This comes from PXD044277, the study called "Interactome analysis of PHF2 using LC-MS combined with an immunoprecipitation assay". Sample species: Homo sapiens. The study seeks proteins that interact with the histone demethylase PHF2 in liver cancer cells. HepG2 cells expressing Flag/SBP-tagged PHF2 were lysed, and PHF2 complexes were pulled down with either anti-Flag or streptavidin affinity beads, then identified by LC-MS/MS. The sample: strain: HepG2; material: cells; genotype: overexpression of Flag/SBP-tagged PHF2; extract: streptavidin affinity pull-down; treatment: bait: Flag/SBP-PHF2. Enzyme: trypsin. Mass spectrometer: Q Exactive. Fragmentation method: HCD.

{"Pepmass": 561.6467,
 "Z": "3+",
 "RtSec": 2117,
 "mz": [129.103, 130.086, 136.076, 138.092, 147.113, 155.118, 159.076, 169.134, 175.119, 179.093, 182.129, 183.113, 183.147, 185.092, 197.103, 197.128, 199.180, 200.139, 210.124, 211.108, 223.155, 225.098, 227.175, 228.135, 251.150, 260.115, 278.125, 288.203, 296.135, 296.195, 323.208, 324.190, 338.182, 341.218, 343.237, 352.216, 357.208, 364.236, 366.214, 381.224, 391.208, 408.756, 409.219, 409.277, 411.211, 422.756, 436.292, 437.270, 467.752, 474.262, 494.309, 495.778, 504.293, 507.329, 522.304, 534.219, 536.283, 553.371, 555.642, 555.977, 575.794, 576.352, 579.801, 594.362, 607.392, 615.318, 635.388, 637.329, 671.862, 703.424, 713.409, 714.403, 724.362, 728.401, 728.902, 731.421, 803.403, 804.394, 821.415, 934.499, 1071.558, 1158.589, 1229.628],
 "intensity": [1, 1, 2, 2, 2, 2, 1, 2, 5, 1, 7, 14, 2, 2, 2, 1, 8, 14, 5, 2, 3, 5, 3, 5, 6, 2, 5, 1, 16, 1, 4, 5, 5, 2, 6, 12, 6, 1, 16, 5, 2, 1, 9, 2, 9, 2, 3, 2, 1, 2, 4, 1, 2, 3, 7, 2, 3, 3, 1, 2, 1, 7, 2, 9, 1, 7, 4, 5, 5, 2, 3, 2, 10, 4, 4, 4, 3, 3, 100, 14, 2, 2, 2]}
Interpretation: QVLIASHLPSYE[+57.0215]LR
Probability: 75%
Alternatives: n/a
Neutral mass: 1681.918 Da
Ions assigned: 821.415 y6+, 296.135 internal-ASH, 366.214 b7-H2O++, 200.139 a2+, 934.499 y7+, 724.362 y5+, 411.211 y6++, 409.219 internal-IASH, 594.362 b6-H2O+, 199.180 internal-LI-CO, 615.318 y10++, 251.150 internal-HL, 225.098 internal-SH, 228.135 b2+, 210.124 b2-H2O+, 278.125 internal-ASH-H2O, 671.862 y11++, 324.190 b3-NH3+, 637.329 y4+, 338.182 internal-SHL, 175.119 y1+, 728.902 y12++ isotope, 728.401 y12++, 731.421 b7-H2O+, 323.208 b3-H2O+, 536.283 y8++, 223.155 internal-HL-CO, 804.394 y6-NH3+, 507.329 b5-H2O+, 227.175 internal-LI, 436.292 b4-H2O+, 803.403 y6-H2O+, 211.108 b2-NH3+, 579.801 y9++, 422.756 b8-H2O++, 136.076 imm(Y), 1071.558 y8+, 1229.628 y10+, 1158.589 y9+, 197.103 internal-SH-CO, 534.219 internal-PSYE[+57.0215], 341.218 b3+, 555.977 precursor-H2O+++ isotope, 185.092 internal-PS, 288.203 y2+, 555.642 precursor-H2O+++, 159.076 internal-AS, 467.752 y7++